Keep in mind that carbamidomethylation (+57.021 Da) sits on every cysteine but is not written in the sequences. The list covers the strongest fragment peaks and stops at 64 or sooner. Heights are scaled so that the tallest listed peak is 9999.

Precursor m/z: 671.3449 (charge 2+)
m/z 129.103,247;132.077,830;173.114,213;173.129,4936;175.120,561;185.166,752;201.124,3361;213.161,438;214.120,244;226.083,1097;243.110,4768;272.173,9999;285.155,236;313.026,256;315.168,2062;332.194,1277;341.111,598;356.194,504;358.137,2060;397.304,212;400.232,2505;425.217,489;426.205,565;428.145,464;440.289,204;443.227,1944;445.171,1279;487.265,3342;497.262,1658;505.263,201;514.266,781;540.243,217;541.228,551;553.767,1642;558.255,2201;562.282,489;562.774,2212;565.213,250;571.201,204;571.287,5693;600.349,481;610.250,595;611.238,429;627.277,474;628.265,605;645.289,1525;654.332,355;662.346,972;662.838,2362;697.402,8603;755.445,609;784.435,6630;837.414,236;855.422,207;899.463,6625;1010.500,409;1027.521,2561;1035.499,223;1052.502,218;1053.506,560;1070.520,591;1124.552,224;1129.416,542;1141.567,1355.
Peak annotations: 173.13 is a2, 175.12 is y1, 201.12 is b2, 243.11 is int NQ, 272.17 is y2, 315.17 is b3, 356.19 is int LNQ, 358.14 is int NQD, 400.23 is y3, 425.22 is b4-H2O, 426.21 is b4-NH3, 443.23 is b4, 445.17 is int NQDS, 487.27 is y4, 505.26 is y9-H2O++, 514.27 is y9++, 540.24 is b5-H2O, 541.23 is b5-NH3, 558.26 is b5, 562.28 is y10-H2O++, 562.77 is y10-NH3++, 571.29 is y10++, 600.35 is y5, 627.28 is b6-H2O, 628.27 is b6-NH3, 645.29 is b6, 662.35 is p-H2O++, 662.84 is p-NH3++, 697.40 is y6, 784.44 is y7, 837.41 is b8-H2O, 855.42 is b8, 899.46 is y8, 1010.50 is y9-NH3, 1027.52 is y9, 1052.50 is b10-H2O, 1070.52 is b10, 1141.57 is y10
Hits:
  SLNQDSPLSQPR: firm, 99%
PTMs: none
Chemical formula: C55H92N18O21
Calculated monoisotopic mass: 1340.6684 Da
Precursor error: +5.1 ppm
Intensity explained: 85%
Taxon: Homo sapiens
Order not shown by the fragments: S1-L2

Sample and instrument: This one is from Homo sapiens. The technique used to fragment the peptides was HCD.